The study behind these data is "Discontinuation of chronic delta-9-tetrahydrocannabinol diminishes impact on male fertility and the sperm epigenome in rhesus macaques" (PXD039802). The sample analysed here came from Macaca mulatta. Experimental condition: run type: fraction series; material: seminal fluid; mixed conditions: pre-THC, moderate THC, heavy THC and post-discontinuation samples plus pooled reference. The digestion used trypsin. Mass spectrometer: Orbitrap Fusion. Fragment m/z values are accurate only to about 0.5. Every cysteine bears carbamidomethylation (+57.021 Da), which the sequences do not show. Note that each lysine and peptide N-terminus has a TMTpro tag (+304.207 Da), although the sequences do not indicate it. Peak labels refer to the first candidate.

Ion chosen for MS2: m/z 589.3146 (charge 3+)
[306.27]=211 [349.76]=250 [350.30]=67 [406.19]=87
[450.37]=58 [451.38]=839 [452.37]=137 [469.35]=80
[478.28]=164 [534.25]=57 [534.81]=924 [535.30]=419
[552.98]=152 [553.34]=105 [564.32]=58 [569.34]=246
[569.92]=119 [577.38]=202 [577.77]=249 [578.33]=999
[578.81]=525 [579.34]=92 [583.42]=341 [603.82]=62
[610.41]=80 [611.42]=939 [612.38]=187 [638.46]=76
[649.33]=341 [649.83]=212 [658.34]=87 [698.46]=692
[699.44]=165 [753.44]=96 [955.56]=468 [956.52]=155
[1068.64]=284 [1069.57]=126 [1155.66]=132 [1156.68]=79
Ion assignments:
  451.38 y1 +K
  611.42 y2 +C
  306.27 y2^2
  698.46 y3 +S
  349.76 y3^2
  638.46 b3 +YGL
  753.44 b4 +D
  955.56 b6 +SD
  478.28 b6^2
  1068.64 b7 +L
  534.81 b7^2
  1155.66 b8 +S
  578.33 b8^2
  658.34 b9^2 +C
  469.35 b6-H2O^2
  569.34 b8-H2O^2
  649.33 b9-H2O^2
  610.41 a3
  583.42 prec-H2O^3
  452.37 y1+i
  612.38 y2+i
  699.44 y3+i
  956.52 b6+i
  1069.57 b7+i
  1156.68 b8+i
Sequence: YGLDSDLSCK, probability 0.99
PTMs: only the fixed ones; Calculated mass: 1764.9213 Da; Precursor mass error: +0.4 ppm; Order taken from the database: Y1-L3, S5-D6